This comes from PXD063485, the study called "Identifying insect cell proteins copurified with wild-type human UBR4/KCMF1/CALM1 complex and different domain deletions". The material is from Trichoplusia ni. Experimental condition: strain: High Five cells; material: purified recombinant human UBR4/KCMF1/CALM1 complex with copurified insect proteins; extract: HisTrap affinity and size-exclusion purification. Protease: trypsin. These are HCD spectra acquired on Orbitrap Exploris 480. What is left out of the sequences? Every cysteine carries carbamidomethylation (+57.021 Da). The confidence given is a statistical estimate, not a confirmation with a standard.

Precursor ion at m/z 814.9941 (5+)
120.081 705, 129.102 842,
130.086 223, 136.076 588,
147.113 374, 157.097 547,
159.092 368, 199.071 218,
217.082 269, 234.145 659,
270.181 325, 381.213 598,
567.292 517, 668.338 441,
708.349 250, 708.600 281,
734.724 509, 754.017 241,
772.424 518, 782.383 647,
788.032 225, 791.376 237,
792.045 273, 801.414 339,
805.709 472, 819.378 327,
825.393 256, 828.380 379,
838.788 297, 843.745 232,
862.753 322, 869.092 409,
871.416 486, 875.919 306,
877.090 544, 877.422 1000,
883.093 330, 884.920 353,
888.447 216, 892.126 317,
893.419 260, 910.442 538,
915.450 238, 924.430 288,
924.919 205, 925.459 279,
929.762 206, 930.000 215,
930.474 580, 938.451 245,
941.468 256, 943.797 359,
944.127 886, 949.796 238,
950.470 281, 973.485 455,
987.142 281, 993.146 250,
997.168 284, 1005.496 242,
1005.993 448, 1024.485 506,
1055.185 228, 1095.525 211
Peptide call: [+43.0058]-LLEQCQHMERVWGHVFTHTITLSEANQNTWFSK
Confidence: 0.40
Precursor neutral mass: 4069.934 Da
Identified fragments: 120.081: imm F | 129.102: a(1) | 130.086: y(1)-NH3 | 147.113: y(1) | 157.097: b(1) | 159.092: imm W | 234.145: y(2) | 270.181: b(2) | 381.213: y(3) | 567.292: y(4) | 668.338: y(5) | 782.383: y(6) | 883.093: b(21)+++ | 893.419: y(7)-NH3 | 910.442: y(7) | 924.430: b(14)++ | 949.796: b(23)+++ | 1024.485: y(8) | 1095.525: y(9)